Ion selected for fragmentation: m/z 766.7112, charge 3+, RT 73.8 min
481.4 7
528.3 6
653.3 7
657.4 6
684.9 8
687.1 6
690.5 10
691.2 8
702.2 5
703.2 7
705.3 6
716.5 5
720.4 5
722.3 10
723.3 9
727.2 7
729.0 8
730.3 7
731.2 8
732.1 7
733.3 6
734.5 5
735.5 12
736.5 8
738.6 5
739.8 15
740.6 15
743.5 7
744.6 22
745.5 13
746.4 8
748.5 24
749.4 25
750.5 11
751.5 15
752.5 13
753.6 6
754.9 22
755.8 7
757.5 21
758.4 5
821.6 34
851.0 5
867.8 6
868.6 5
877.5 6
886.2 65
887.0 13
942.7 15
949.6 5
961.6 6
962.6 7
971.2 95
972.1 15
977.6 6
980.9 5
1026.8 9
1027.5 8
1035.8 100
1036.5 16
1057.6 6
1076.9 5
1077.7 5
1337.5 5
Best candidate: DLEGLEYEQLM(ox)PFVEVDKK - secure, 99%
Elemental formula: C103H160N22O35S; Calculated mass: 2297.1137 Da; Intensity explained: 42%; Bond coverage: 8 of 18; Taxon: Clostridioides difficile; Order taken from the database: D1-L2, E8-Q9, L10-M11, P12-K19
Peaks accounted for: 961.6 -> y8, 481.4 -> y8++, 739.8 -> y12++, 821.6 -> y13++, 886.2 -> y14++, 942.7 -> y15++, 971.2 -> y16++, 1035.8 -> y17++, 528.3 -> b5, 657.4 -> b6, 1077.7 -> b9, 1337.5 -> b11

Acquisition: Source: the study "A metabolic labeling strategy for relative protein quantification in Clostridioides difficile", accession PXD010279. Organism of origin: Clostridioides difficile 630. The sample: strain: 630Δerm; material: cells; extract: cytosolic protein fraction; medium: brain heart infusion (BHI) complex medium; time: early stationary phase; internal standard: 15N-labelled cells grown on 15N-CDCM. Proteolytic enzyme: trypsin. MS/MS on LTQ Orbitrap Velos, fragmentation by CID. Expect fragment mass errors of up to 0.5 m/z.